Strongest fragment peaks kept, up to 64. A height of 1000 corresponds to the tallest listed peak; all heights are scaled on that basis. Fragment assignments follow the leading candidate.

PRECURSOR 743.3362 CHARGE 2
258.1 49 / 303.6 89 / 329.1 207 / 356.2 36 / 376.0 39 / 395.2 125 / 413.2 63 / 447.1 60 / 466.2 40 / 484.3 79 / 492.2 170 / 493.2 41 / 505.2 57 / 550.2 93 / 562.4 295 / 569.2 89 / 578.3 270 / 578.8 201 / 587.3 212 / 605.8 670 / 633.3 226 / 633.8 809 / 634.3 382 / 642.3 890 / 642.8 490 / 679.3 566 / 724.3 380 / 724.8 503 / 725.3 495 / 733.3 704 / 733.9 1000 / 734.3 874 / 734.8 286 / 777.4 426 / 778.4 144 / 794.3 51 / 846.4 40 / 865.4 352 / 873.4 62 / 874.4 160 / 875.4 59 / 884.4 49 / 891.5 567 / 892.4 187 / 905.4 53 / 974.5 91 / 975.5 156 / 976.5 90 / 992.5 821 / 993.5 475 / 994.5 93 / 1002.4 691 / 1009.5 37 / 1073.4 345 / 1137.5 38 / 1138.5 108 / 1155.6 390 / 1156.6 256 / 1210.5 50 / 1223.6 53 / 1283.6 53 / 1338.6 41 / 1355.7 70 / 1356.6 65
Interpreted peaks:
550.2,y4
679.3,y5
376.0,y6^2
865.4,y7
1002.4,y8
1073.4,y9
1210.5,y10
605.8,y10^2
413.2,b3
484.3,b4
258.1,b2-H2O
395.2,b3-H2O
466.2,b4-H2O
1283.6,a11
733.9,prec-H2O^2
Top candidate: KFHAHDAENTC(+57.02)R - 0.98
Molecular formula: C61H92N22O20S
Calculated monoisotopic mass: 1484.6579 Da
Explained intensity: 25%
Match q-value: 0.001
Protein match: Small ribosomal subunit protein uS17 (rpsQ, A0A1E7YQQ1)
Neutral mass: 1484.658 Da
Residues whose order the peaks leave open: K1-F2, N9-R12

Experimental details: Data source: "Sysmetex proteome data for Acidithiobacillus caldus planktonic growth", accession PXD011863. The origin of the sample is Acidithiobacillus caldus. Digestion protease: trypsin. Acquired on LTQ Orbitrap Elite. Fragment tolerance: 0.5 m/z.